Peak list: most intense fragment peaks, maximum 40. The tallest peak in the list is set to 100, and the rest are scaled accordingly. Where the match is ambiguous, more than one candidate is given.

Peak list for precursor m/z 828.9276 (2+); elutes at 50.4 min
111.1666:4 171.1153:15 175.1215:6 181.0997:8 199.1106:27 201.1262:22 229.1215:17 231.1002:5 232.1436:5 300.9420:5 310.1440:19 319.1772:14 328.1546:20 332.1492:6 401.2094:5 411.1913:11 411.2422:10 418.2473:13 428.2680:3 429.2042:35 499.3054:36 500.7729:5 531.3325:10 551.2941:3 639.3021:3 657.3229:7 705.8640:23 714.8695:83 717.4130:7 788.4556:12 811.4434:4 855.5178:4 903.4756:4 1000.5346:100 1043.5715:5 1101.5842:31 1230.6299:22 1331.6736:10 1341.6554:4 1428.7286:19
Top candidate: VEPTETPDAWIVSGR
ID confidence: 99%
Next best: -
PTMs: none
Theoretical neutral mass: 1655.8155 Da
Mass error: +15.2 ppm
Explained intensity: 86%
Bond coverage: 13 of 14
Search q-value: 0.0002
Species: Brochothrix thermosphacta
Peak assignments: 171.12 -> internal PT-28, 175.12 -> y1, 181.10 -> internal PT-18, 199.11 -> internal PT, 201.13 -> a2, 229.12 -> b2, 231.10 -> internal TE, 232.14 -> y2, 310.14 -> internal EPT-18, 319.18 -> y3, 328.15 -> internal EPT, 332.15 -> internal TET, 418.25 -> y4, 429.20 -> internal PTET, 500.77 -> y9^2, 531.33 -> y5, 551.29 -> y10^2, 639.30 -> b6-18, 657.32 -> b6, 705.86 -> y13-18^2, 714.87 -> y13^2, 717.41 -> y6, 788.46 -> y7, 903.48 -> y8, 1000.53 -> y9, 1101.58 -> y10, 1230.63 -> y11, 1331.67 -> y12, 1428.73 -> y13

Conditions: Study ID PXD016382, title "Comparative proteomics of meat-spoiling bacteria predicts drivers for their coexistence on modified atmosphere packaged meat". The sample: material: bacterial cells; medium: meat simulation medium; time: exponential growth phase. Proteolytic enzyme: trypsin. The mass spectrometer used was Q Exactive HF-X, with HCD as the fragmentation method.